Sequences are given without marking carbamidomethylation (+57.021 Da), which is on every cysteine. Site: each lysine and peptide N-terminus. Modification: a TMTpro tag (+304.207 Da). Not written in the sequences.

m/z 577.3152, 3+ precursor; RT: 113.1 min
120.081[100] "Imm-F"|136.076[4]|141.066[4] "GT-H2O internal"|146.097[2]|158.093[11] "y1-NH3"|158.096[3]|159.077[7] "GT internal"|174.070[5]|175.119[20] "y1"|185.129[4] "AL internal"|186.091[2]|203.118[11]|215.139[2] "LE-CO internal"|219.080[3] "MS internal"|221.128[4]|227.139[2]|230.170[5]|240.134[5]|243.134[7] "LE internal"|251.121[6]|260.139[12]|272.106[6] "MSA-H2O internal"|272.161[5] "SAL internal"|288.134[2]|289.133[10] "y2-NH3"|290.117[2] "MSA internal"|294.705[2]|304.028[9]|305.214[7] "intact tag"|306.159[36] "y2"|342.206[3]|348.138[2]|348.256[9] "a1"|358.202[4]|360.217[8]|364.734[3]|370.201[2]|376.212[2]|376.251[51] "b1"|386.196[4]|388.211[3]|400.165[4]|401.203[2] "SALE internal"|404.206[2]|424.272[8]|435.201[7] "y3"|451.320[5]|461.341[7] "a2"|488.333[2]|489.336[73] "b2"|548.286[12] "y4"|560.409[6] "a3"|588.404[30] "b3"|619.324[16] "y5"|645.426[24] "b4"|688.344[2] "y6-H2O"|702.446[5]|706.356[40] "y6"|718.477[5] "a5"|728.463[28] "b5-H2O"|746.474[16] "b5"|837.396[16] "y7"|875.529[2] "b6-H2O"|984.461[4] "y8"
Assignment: ALVGTFMSALEMR [confident]
Elemental formula: C70[13C]7H129N17[15N]2O21S2
Monoisotopic mass: 1728.9227 Da
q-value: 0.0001
Observed mass: 1728.924 Da
Residues whose order the peaks leave open: none

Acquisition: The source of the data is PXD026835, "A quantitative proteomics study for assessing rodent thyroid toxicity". Sample species: Rattus norvegicus. Recorded for this sample: strain: Wistar (RjHan:WI), male; material: liver; fraction: 2. Protease used: trypsin. The mass spectrometer used was Q Exactive HF, with HCD as the fragmentation method.